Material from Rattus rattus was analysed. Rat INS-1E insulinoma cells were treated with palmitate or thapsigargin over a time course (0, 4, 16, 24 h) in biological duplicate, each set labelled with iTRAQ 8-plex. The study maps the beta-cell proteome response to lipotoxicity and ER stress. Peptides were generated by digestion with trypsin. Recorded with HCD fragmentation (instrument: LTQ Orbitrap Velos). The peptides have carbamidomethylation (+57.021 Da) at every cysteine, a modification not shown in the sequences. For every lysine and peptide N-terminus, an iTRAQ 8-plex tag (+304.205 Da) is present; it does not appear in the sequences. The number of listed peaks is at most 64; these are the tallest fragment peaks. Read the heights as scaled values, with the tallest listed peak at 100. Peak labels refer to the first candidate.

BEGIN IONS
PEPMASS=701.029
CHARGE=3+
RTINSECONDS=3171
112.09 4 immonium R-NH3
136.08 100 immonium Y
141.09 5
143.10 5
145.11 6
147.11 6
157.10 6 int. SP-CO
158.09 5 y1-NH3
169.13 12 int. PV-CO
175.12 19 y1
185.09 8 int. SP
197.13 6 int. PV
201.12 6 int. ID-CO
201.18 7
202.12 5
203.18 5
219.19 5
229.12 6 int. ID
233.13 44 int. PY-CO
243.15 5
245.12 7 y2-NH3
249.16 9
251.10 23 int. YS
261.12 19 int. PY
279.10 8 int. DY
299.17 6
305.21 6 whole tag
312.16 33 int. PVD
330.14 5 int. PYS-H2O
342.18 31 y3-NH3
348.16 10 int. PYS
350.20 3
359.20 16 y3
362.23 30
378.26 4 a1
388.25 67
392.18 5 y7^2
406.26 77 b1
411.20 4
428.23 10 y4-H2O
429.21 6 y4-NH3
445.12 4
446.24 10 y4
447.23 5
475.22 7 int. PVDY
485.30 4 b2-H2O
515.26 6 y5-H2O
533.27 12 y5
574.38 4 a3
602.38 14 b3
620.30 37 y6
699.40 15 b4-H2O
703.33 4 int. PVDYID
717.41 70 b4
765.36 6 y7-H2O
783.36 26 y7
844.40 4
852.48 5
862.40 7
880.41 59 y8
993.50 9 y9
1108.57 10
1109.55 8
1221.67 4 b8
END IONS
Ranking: {"TPVDYIDLPYSSSPSR": "99%"}
PTMs: only the fixed ones; Monoisotopic mass: 2100.0682 Da; Share of listed intensity explained: 78%; Backbone bonds with an ion: 11 of 15; Residues the ladder does not order: P2-V3, Y5-D7, P14-S15